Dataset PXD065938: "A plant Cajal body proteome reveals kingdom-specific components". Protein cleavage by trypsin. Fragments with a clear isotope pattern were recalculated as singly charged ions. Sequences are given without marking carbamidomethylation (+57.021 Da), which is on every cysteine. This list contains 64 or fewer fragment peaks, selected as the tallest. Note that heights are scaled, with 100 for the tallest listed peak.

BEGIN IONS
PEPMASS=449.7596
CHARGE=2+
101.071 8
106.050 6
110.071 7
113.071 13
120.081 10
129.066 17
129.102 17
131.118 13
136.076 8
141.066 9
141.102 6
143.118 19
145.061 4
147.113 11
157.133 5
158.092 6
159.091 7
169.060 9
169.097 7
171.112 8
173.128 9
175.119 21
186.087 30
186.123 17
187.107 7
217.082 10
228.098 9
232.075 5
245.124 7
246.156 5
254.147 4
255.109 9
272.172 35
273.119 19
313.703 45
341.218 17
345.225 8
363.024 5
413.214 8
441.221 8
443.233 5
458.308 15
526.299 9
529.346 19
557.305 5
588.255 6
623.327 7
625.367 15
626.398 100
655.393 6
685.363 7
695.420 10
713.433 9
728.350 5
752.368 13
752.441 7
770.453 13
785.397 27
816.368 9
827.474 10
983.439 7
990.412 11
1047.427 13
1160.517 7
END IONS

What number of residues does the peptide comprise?
10 residues in total.

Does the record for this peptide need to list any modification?
No modifications to list.

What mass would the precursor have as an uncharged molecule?
(m/z − 1.00728) × 2 = 897.505 Da.

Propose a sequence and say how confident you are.
AGGSPALVAR
Certainty: 99%
Close rivals: n/a

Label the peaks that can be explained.
101.07 (a(2)), 129.07 (b(2)), 141.10 (internal-PA-CO), 143.12 (internal-VA-CO), 145.06 (internal-GS), 158.09 (a(3)), 169.10 (internal-PA), 171.11 (internal-VA), 175.12 (y(1)), 186.09 (b(3)), 245.12 (a(4)), 246.16 (y(2)), 255.11 (b(4)-H2O), 273.12 (b(4)), 313.70 (y(6)²⁺), 345.23 (y(3)), 458.31 (y(4)), 529.35 (y(5)), 626.40 (y(6)), 695.42 (y(7)-H2O), 713.43 (y(7)), 752.44 (y(8)-H2O), 770.45 (y(8)), 827.47 (y(9))

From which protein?
Far upstream element-binding protein 1-like isoform X1 (LOC104246626, A0A1U7YNH1, Nicotiana sylvestris), residues 302 to 311; it is shared, with other genes numbering 2.

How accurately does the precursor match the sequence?
Computed m/z 449.7589, giving +1.6 ppm error.